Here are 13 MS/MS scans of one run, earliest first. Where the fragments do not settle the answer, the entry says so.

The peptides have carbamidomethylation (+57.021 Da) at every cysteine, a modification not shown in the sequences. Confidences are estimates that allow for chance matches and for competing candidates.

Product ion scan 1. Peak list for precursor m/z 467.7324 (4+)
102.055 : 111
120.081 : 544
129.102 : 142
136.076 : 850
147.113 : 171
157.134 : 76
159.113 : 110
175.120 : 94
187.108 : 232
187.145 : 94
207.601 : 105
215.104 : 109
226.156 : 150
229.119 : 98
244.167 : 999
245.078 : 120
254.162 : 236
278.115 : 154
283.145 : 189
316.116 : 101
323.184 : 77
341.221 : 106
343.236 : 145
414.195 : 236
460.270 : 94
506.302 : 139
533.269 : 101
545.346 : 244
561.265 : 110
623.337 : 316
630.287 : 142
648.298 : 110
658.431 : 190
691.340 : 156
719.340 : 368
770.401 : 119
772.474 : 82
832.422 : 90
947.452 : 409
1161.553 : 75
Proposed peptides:
1) RPCFSALDVDEAYVPK as its M+1 isotope (very strong, 99%)
Formula: C83H127N21O26S
Bond coverage: 12 of 15
Source protein: Albumin (ALB, A0A6J2DJK1)
Residues: 509-524
Peak annotations: 102.055 E immonium, 120.081 F immonium, 129.102 y1-H2O, 136.076 Y immonium, 147.113 y1, 187.108 internal DV-CO, 207.601 b3(2+), 215.104 internal DV, 226.156 y2-H2O, 229.119 internal LD, 244.167 y2, 245.078 internal DE, 254.162 b2, 316.116 internal DEA, 343.236 y3, 414.195 b3, 506.302 y4, 533.269 a4, 561.265 b4, 630.287 b5-H2O, 648.298 b5, 691.340 a6, 719.340 b6, 832.422 b7, 947.452 b8, 1161.553 b10

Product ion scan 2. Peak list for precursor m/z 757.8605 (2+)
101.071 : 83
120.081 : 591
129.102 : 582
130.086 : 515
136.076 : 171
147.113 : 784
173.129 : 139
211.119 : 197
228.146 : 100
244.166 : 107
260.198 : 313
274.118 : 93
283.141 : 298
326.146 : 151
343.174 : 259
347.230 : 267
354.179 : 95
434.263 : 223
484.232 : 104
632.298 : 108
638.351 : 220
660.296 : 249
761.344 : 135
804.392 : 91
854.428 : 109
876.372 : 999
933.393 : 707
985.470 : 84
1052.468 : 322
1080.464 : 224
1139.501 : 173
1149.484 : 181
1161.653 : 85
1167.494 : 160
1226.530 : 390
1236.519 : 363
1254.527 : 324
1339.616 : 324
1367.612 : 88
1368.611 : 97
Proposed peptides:
1) ARDWMTDGFSSLK as its M+1 isotope (very strong, 99%)
Formula: C66H100N18O21S
Bond coverage: 11 of 12
Source protein: Apolipoprotein C-III (APOC3, A0A6J2BYY4)
Residues: 59-71
Peak annotations: 120.081 F immonium, 129.102 y1-H2O, 130.086 y1-NH3, 147.113 y1, 211.119 b2-NH3, 228.146 b2, 260.198 y2, 326.146 b3-NH3, 343.174 b3, 347.230 y3, 434.263 y4, 484.232 y9-H2O(2+), 632.298 a5, 638.351 y6, 660.296 b5, 761.344 b6, 854.428 y8, 876.372 b7, 933.393 b8, 985.470 y9, 1052.468 a9, 1080.464 b9, 1139.501 a10, 1149.484 b10-H2O, 1167.494 b10, 1226.530 a11, 1236.519 b11-H2O, 1254.527 b11, 1339.616 a12, 1367.612 b12, 1368.611 b12 13C

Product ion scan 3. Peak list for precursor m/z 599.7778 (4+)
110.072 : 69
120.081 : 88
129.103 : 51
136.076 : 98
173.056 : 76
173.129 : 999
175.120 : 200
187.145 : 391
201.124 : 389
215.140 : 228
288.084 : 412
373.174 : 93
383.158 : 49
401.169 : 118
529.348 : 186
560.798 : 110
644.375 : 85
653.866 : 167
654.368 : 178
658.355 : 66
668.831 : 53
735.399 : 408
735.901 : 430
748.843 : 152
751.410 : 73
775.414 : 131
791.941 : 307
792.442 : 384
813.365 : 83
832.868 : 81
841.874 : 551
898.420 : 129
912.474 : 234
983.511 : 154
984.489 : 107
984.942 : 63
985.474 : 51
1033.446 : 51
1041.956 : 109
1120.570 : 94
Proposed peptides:
1) SLLN[Deamidated]GDIGECTDHAHMDLQLR (strong, 90%)
Formula: C98H158N30O36S2
Bond coverage: 14 of 20
Source protein: Thiol proteinase inhibitor (KNG1, A0A6J2CFX9)
Residues: 219-239
Peak annotations: 110.072 H immonium, 173.056 internal N[Deamidated]G, 173.129 a2, 175.120 y1, 201.124 b2, 288.084 internal N[Deamidated]GD, 401.169 internal LN[Deamidated]GD, 529.348 y4, 644.375 y5, 668.831 y11(2+), 748.843 y12(2+), 775.414 y6, 813.365 y13(2+), 832.868 y14-H2O(2+), 841.874 y14(2+), 898.420 y15(2+), 912.474 y7, 983.511 y8, 1033.446 y18-NH3(2+), 1041.956 y18(2+), 1120.570 y9

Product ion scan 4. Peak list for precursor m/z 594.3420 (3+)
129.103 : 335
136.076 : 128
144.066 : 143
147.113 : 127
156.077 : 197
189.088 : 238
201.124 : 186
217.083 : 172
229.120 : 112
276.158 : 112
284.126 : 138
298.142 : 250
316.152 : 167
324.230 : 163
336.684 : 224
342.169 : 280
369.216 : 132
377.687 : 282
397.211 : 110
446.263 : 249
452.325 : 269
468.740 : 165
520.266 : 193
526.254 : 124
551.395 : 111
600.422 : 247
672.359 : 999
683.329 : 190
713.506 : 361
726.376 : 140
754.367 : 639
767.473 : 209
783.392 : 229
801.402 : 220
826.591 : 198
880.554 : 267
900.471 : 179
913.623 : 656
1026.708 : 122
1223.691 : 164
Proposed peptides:
1) DTVIKPLLVEPEGIEK as its M+1 isotope (very strong, 99%)
Formula: C81H138N18O26
Bond coverage: 10 of 15
Source protein: Pregnancy zone protein-like isoform X1 (LOC113922136, A0A6J2D000)
Residues: 899-914
Peak annotations: 129.103 y1-H2O, 147.113 y1, 189.088 a2, 201.124 internal TV, 217.083 b2, 229.120 internal VE, 276.158 y2, 284.126 internal PEG, 298.142 b3-H2O, 316.152 b3, 324.230 internal PLL, 336.684 y6(2+), 397.211 internal PEGI, 446.263 y4, 452.325 internal IKPL, 526.254 internal PEGIE, 672.359 y6, 767.473 b7, 783.392 y7-H2O, 801.402 y7, 880.554 b8, 900.471 y8, 1223.691 y11

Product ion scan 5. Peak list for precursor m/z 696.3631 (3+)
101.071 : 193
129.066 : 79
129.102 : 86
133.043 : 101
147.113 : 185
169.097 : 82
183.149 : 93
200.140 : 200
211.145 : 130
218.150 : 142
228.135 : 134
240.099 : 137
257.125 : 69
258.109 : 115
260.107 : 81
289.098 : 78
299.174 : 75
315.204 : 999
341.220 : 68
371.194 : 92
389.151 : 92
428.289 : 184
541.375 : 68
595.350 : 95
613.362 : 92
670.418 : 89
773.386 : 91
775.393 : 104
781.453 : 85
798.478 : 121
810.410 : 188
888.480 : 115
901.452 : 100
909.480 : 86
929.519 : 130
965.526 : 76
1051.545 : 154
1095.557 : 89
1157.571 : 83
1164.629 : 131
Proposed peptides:
1) LPLSTTCQQQMQELLPAK as its M+1 isotope (very strong, 99%)
Formula: C89H152N24O29S2
Bond coverage: 12 of 17
Source protein: Complement factor B (CFB, A0A6J2DV32)
Residues: 609-626
Peak annotations: 101.071 Q immonium, 129.102 y1-H2O, 133.043 C(cam) immonium, 147.113 y1, 169.097 internal PA, 183.149 a2, 200.140 y2-H2O, 211.145 b2, 218.150 y2, 240.099 internal QE-H2O, 257.125 internal QQ, 258.109 internal QE, 260.107 internal QM, 289.098 internal CQ, 315.204 y3, 371.194 internal QEL, 389.151 internal MQE, 428.289 y4, 541.375 y5, 595.350 b6-H2O, 613.362 b6, 670.418 y6, 773.386 b7, 781.453 y7-NH3, 798.478 y7, 901.452 b8, 929.519 y8, 1157.571 b10

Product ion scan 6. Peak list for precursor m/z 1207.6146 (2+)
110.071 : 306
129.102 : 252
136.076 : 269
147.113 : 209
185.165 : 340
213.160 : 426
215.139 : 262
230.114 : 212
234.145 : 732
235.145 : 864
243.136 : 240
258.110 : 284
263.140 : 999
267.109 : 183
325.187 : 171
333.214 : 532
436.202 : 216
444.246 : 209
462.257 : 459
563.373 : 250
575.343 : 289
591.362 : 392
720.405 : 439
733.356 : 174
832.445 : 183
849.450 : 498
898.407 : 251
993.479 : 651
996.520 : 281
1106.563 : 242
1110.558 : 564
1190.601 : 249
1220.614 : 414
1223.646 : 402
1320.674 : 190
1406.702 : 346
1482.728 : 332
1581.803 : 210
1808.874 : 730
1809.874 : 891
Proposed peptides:
1) VILGAHEEFNLGSDVQEIEVSK as its M+1 isotope (very strong, 99%)
Formula: C106H169N27O37
Bond coverage: 14 of 21
Source protein: Plasminogen (PLG, A0A6J2DWR4)
Residues: 637-658
Peak annotations: 110.071 H immonium, 129.102 y1-H2O, 147.113 y1, 185.165 a2, 213.160 b2, 215.139 internal EI-CO, 230.114 internal QE-CO, 234.145 y2, 243.136 internal EI, 258.110 internal QE, 267.109 internal HE, 333.214 y3, 444.246 y4-H2O, 462.257 y4, 575.343 y5, 591.362 b6, 720.405 b7, 733.356 b14-NH3(2+), 832.445 y7, 849.450 b8, 996.520 b9, 1110.558 b10, 1190.601 y11, 1223.646 b11, 1482.728 b14, 1581.803 b15

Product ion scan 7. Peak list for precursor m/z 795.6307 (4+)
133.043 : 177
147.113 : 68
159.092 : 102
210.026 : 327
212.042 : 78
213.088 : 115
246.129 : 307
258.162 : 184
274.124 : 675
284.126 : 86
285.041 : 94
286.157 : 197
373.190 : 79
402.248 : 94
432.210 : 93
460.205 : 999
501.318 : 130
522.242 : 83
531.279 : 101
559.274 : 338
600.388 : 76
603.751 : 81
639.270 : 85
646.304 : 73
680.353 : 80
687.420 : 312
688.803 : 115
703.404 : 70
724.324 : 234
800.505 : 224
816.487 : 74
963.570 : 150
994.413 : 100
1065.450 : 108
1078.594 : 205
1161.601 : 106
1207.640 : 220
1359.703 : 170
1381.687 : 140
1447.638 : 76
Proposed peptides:
1) APDAGGCLHADPDLGVLCPTGCQLQDTLVK as its M+1 isotope (strong, 90%)
Formula: C133H216N38O46S3
Bond coverage: 9 of 29
Source protein: Fibrinogen beta chain (FGB, A0A6J2DE39)
Residues: 82-111
Peak annotations: 133.043 C(cam) immonium, 147.113 y1, 284.126 b3, 639.270 b13(2+), 680.353 y12(2+), 703.404 y6, 724.324 b15(2+), 816.487 y7, 1065.450 b11, 1161.601 y10, 1359.703 y12, 1447.638 b15

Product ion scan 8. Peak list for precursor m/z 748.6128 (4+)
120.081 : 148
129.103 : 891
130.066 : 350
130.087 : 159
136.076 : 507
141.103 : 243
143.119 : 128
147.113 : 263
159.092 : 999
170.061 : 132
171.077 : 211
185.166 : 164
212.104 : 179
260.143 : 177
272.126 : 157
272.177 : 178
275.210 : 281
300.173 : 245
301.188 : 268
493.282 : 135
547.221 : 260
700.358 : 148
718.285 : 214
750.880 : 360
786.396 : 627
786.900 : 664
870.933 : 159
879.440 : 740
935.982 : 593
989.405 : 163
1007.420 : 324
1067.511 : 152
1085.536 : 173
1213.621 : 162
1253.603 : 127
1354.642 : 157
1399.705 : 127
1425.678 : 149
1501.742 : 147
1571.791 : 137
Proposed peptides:
1) TSTPNGYDNGIIWATWQSRWYSMKK as its M+1 isotope (strong, 85%)
Formula: C136H196N36O39S
Bond coverage: 10 of 24
Source protein: Fibrinogen gamma chain (FGG, A0A6J2DFB1)
Residues: 383-407
Peak annotations: 129.103 y1-H2O, 130.087 y1-NH3, 136.076 Y immonium, 147.113 y1, 159.092 W immonium, 171.077 b2-H2O, 212.104 internal PN, 260.143 internal MK, 272.126 b3-H2O, 272.177 internal IW-CO, 275.210 y2, 300.173 internal IW, 493.282 y4, 547.221 internal PNGYD, 700.358 y10(2+), 750.880 y11(2+), 786.396 y12(2+), 786.900 y12(2+) 13C, 870.933 y13-NH3(2+), 879.440 y13(2+), 935.982 y14(2+), 989.405 b10-H2O, 1007.420 b10, 1213.621 y9, 1399.705 y10, 1571.791 y12

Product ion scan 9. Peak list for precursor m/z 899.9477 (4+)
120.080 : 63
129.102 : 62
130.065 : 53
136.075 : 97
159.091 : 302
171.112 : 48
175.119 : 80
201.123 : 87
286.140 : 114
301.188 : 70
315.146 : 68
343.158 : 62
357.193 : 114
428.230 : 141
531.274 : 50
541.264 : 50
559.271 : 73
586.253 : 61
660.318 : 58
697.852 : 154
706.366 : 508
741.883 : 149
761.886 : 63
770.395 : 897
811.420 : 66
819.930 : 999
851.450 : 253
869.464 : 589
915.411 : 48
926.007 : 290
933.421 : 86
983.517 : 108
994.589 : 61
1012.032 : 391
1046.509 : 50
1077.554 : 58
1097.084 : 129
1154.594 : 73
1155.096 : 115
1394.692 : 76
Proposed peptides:
1) LGWAMTSADLNQDGLGDLVVGAPGYSRPGHTQVGR as its M+1 isotope (strong, 90%)
2) LGWAMTSADLN[Deamidated]QDGLGDLVVGAPGYSRPGHTQVGR (very weak, 5%)
Formula: C155H243N47O50S
Bond coverage: 19 of 34
Source protein: Phosphatidylinositol-glycan-specific phospholipase D (GPLD1, A0A6J2DMD4)
Residues: 384-418
Peak annotations (first sequence): 136.075 Y immonium, 159.091 W immonium, 171.112 b2, 175.119 y1, 286.140 internal DGL, 315.146 internal GWA, 357.193 b3, 428.230 b4, 531.274 a5, 541.264 b5-H2O, 559.271 b5, 660.318 b6, 697.852 y13-NH3(2+), 706.366 y13(2+), 741.883 y14(2+), 761.886 y15-NH3(2+), 770.395 y15(2+), 811.420 y16-NH3(2+), 819.930 y16(2+), 851.450 y8, 869.464 y17(2+), 915.411 b9-H2O, 926.007 y18(2+), 933.421 b9, 983.517 y19(2+), 1012.032 y20(2+), 1046.509 b10, 1077.554 y10-NH3, 1097.084 y22(2+), 1154.594 y23(2+), 1155.096 y23(2+) 13C, 1394.692 y13-NH3

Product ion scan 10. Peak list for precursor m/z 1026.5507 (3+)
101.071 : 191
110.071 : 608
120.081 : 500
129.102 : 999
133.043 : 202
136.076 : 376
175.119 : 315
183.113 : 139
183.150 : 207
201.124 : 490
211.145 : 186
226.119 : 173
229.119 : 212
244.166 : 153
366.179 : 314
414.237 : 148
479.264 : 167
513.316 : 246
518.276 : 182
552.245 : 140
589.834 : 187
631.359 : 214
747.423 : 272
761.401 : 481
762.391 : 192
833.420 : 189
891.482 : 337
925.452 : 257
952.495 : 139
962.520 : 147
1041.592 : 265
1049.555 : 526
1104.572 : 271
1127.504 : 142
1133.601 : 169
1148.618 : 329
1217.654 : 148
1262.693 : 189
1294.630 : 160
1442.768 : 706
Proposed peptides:
1) KVADALTTAVAHIDDLPGALSALSDLHAYK as its M+1 isotope (strong, 90%)
Formula: C137H222N36O44
Bond coverage: 10 of 29
Source protein: Hemoglobin subunit alpha (HBA1, A0A6J2EM93)
Residues: 62-91
Peak annotations: 110.071 H immonium, 129.102 y1-H2O, 136.076 Y immonium, 211.145 b2-NH3, 226.119 internal PGA, 366.179 internal HID, 414.237 b4, 518.276 y4, 589.834 b12(2+), 631.359 y5, 761.401 b15(2+), 833.420 y7, 1041.592 b11, 1104.572 y10, 1217.654 y11, 1442.768 y14

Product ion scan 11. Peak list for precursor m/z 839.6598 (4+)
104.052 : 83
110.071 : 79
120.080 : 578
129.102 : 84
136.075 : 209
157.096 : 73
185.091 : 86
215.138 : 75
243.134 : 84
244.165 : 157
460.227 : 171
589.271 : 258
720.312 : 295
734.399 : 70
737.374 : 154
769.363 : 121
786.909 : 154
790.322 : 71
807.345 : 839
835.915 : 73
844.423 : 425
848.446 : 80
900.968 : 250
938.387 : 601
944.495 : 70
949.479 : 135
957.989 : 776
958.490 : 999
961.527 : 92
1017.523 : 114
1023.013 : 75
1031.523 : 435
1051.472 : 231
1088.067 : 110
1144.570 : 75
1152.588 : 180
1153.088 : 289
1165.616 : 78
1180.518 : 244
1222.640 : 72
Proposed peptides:
1) GRFPLYNLGFGHNVDLNFLEIMSMENNGR as its M+1 isotope (very strong, 99%)
Formula: C149H224N42O43S2
Bond coverage: 18 of 28
Source protein: Inter-alpha-trypsin inhibitor heavy chain H1 (ITIH1, A0A6J2CEM9)
Residues: 436-464
Peak annotations: 104.052 M immonium, 110.071 H immonium, 120.080 F immonium, 136.075 Y immonium, 215.138 internal LE-CO, 243.134 internal LE, 460.227 y4, 589.271 y5, 720.312 y6, 734.399 b6, 737.374 b13(2+), 786.909 b14(2+), 790.322 y7-NH3, 807.345 y7, 835.915 b15-NH3(2+), 844.423 b15(2+), 848.446 b7, 900.968 b16(2+), 938.387 y8, 944.495 b8-NH3, 949.479 b17-NH3(2+), 957.989 b17(2+), 958.490 b17(2+) 13C, 961.527 b8, 1023.013 b18-NH3(2+), 1031.523 b18(2+), 1051.472 y9, 1088.067 b19(2+), 1152.588 b20(2+), 1153.088 b20(2+) 13C, 1165.616 b10, 1180.518 y10, 1222.640 b11

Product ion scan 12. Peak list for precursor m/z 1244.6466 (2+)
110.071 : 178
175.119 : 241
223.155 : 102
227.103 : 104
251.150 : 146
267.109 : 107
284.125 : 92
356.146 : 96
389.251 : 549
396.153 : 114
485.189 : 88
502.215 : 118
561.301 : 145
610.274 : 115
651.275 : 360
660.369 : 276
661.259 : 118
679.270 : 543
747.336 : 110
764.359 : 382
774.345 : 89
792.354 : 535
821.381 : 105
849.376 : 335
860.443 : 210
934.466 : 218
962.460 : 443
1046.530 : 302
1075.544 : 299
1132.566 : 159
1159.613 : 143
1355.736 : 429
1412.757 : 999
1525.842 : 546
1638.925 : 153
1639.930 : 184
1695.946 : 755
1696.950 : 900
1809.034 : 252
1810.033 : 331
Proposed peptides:
1) GPEEEHLGLLGPVIWAEVGDTIR as its M+1 isotope (very strong, 99%)
Formula: C112H175N29O35
Bond coverage: 14 of 22
Source protein: Ceruloplasmin (LOC113918504, A0A6J2CL08)
Residues: 439-461
Peak annotations: 110.071 H immonium, 175.119 y1, 223.155 internal HL-CO, 227.103 internal PE, 251.150 internal HL, 267.109 internal EH, 284.125 b3, 356.146 internal PEE, 389.251 y3, 396.153 internal EEH, 485.189 internal PEEE, 561.301 y5, 651.275 a6, 660.369 y6, 661.259 b6-H2O, 679.270 b6, 764.359 a7, 774.345 b7-H2O, 792.354 b7, 821.381 a8, 849.376 b8, 860.443 y8, 934.466 a9, 962.460 b9, 1046.530 y9, 1075.544 b10, 1132.566 b11, 1159.613 y10, 1355.736 y12, 1412.757 y13, 1525.842 y14, 1638.925 y15, 1639.930 y15 13C, 1695.946 y16, 1696.950 y16 13C, 1809.034 y17, 1810.033 y17 13C

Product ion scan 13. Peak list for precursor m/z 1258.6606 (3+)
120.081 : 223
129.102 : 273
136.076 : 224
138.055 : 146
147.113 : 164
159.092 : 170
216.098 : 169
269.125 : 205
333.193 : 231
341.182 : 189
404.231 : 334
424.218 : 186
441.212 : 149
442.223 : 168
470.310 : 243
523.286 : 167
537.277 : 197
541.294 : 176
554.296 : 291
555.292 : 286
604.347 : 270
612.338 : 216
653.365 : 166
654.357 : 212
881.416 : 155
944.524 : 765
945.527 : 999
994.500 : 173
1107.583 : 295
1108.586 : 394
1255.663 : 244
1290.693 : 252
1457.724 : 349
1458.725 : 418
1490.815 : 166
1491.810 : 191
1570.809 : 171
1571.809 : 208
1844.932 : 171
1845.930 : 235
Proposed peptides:
1) TEVSNNHVLIYLDKVTN[Deamidated]QTLSLSFMVLQDVPVR (weak, 40%)
2) TEVSNNHVLIYLDKVTNQ[Deamidated]TLSLSFMVLQDVPVR (very weak, 10%)
3) TEVSNNHVLIYLDKVTNQTLSLSFMVLQDVPVR as its M+1 isotope (very weak, 5%)
Peak annotations (first sequence): 120.081 F immonium, 136.076 Y immonium, 441.212 b8(2+), 470.310 y4, 554.296 b10(2+), 881.416 b8, 994.500 b9, 1107.583 b10, 1108.586 b10 13C, 1290.693 y11, 1490.815 y13, 1491.810 y13 13C

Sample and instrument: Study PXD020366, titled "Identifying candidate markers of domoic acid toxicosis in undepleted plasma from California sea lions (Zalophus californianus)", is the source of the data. Material from Zalophus californianus was analysed. Re-analysis of undepleted plasma from California sea lions with or without chronic domoic acid toxicosis, to find candidate protein markers of the disease. 31 plasma samples (14 with toxicosis, 17 without) were analysed in randomized order by label-free shotgun proteomics, with a pooled sample as technical replicate. Recorded for this sample: material: plasma, undepleted. Enzyme used for proteolysis: trypsin. The spectra were recorded on Orbitrap Fusion Lumos.